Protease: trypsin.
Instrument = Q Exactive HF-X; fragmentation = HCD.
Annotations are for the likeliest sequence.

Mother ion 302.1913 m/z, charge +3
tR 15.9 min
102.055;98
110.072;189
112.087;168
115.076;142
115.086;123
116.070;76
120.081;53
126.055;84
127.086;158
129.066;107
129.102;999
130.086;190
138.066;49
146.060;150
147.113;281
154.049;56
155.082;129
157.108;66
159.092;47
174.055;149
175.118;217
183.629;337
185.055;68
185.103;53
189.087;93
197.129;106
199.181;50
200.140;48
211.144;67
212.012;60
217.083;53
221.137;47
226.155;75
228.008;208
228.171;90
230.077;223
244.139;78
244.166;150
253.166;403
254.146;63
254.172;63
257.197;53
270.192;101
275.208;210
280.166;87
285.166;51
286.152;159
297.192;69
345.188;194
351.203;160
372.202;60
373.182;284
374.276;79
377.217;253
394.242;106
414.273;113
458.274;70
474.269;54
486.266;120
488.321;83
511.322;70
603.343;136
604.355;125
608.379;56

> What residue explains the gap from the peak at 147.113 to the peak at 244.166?
Between the peaks lies a gap of 97.053, matching proline (P), for which the residue mass is 97.053.

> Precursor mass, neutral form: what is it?
(m/z − 1.00728) × 3 = 903.552 Da.

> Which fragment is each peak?
147.113 y1, 244.166 y2, 414.273 y4, 511.322 y5, 608.379 y6, 200.140 b2, 297.192 b3, 394.242 b4, 129.102 y1-18, 130.086 y1-17, 226.155 y2-18, 280.166 b3-17, 377.217 b4-17, 474.269 b5-17

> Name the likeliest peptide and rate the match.
AKPPPIGPK
ID confidence: 0.99

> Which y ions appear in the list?
y1, y2, y4, y5 and y6.

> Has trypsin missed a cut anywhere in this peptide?
No, none.

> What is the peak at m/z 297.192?
The signal at m/z 297.192 corresponds to b3, namely the first 3 residues (AKP), charge 1+.

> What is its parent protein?
Photosystem I reaction center subunit IV B, chloroplastic (PSAE2, Q9S714), residues 77 to 85 (other genes whose proteins hold it: 2).